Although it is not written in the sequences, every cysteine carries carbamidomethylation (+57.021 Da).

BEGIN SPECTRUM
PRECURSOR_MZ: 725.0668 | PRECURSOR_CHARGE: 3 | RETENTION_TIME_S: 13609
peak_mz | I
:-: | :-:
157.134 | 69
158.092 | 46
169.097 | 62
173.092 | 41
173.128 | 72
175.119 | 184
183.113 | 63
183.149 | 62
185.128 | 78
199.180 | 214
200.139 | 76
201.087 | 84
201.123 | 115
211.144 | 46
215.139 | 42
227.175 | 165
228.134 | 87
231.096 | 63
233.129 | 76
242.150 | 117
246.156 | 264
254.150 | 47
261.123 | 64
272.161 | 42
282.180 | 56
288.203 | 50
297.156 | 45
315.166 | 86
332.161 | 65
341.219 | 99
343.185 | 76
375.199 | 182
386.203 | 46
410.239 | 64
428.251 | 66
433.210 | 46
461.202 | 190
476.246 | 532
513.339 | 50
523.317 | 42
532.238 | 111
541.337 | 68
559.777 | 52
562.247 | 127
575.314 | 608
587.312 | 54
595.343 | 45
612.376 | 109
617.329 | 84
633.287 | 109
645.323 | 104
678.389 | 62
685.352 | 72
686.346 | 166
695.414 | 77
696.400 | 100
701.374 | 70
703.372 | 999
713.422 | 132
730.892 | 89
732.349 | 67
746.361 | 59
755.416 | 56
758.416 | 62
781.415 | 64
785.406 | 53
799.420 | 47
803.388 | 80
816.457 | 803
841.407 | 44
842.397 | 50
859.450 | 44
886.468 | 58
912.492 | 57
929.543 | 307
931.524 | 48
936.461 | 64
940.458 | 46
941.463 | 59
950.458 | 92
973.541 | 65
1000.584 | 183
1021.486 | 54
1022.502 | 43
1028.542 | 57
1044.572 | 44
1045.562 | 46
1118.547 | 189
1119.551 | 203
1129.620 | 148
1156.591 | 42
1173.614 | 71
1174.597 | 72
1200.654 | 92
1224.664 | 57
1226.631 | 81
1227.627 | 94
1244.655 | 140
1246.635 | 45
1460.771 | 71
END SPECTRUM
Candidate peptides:
1) LLNSLATPYAEALLQVTEAR - very high, 99%
Modifications: none
Theoretical neutral mass: 2172.1790 Da
Precursor error: -0.2 ppm
Share of listed intensity explained: 74%
Bond coverage: 17 of 19
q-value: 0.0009
Precursor neutral mass: 2172.179 Da
Fragment assignments: y6 703.372, y7 816.457, y5 575.314, y4 476.246, y8 929.543, y2 246.156, a2 199.180, int PYAE 461.202, y1 175.119, y9 1000.584, y3 375.199, y6-NH3 686.346, b2 227.175, y10 1129.620, b12 1244.655, b7 713.422, int LQ 242.150, int SL 201.123, int PYAEA 532.238, b6 612.376, int PYAEAL 645.323, b3 341.219, b12-NH3 1227.627, y11 1200.654, y13++ 730.892, int LN 228.134, int LNS 315.166, int AE 201.087, b12-H2O 1226.631, int LA 185.128, b7-H2O 695.414, int LN-CO 200.139, y6-H2O++ 343.185, int PY-CO 233.129, int SL-CO 173.128, b11 1173.614, y13 1460.771, int LA-CO 157.134, b5 541.337, b4 428.251, int PYA 332.161, b9 973.541, int PY 261.123, b4-H2O 410.239, y14++ 781.415, int TE 231.096, int SL-H2O 183.113, a5 513.339, int SLA-H2O 254.150, int ATPY 433.210, int NSLA 386.203, y1-NH3 158.092, b6-NH3 595.343, int LNS-H2O 297.156, b10 1044.572, b11-NH3 1156.591, int SLA 272.161, int AT 173.092

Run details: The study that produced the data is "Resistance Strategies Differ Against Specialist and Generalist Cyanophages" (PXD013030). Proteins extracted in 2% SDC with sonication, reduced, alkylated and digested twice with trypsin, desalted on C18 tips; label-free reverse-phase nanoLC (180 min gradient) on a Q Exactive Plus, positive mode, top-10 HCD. Conditions of this sample: organism: Synechococcus; treatment: cyanophage infection. Digestion: trypsin. Ion dissociation was performed by HCD.